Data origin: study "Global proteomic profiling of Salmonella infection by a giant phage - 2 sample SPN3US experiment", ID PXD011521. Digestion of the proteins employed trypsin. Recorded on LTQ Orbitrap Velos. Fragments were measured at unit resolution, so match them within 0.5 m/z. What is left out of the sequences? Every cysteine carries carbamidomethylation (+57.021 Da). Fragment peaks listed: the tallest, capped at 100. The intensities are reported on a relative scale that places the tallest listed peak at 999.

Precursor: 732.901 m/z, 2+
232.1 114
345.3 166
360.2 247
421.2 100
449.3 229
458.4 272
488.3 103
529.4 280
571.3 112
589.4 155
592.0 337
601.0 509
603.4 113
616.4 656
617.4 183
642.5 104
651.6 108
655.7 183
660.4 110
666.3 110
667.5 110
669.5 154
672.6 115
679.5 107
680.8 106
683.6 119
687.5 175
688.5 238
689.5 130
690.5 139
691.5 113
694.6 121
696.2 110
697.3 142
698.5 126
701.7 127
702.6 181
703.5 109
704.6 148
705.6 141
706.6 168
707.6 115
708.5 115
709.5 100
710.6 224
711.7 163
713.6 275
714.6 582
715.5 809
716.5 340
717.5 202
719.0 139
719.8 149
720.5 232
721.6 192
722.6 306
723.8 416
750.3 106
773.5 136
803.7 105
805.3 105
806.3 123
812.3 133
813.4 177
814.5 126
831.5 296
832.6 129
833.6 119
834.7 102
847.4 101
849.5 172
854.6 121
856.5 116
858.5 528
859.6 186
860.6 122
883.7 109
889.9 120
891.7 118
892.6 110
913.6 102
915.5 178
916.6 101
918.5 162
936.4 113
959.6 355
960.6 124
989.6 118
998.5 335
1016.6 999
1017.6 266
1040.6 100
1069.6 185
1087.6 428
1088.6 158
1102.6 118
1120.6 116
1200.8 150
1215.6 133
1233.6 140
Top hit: YTLAGTE[Methyl]VSALLGR
Posterior probability: 90%
Close rivals: none found
Modifications: methylation on E7
Elemental formula: C65H109N17O21
Bonds covered: 12 of 13
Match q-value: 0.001
Residues the ladder does not order: G13-R14
Fragment assignments:
  232.1 y2
  345.3 y3
  360.2 b3-H2O
  421.2 a4
  449.3 b4
  458.4 y4
  488.3 b5-H2O
  529.4 y5
  589.4 b6-H2O
  601.0 y12 2+
  616.4 y6
  617.4 y6 isotope
  651.6 y13 2+
  715.5 y7
  716.5 y7 isotope
  723.8 p-H2O 2+
  831.5 b8-H2O
  832.6 b8-H2O isotope
  849.5 b8
  858.5 y8
  859.6 y8 isotope
  918.5 b9-H2O
  936.4 b9
  959.6 y9
  960.6 y9 isotope
  989.6 b10-H2O
  1016.6 y10
  1017.6 y10 isotope
  1069.6 y11-H2O
  1087.6 y11
  1088.6 y11 isotope
  1102.6 b11-H2O
  1120.6 b11
  1200.8 y12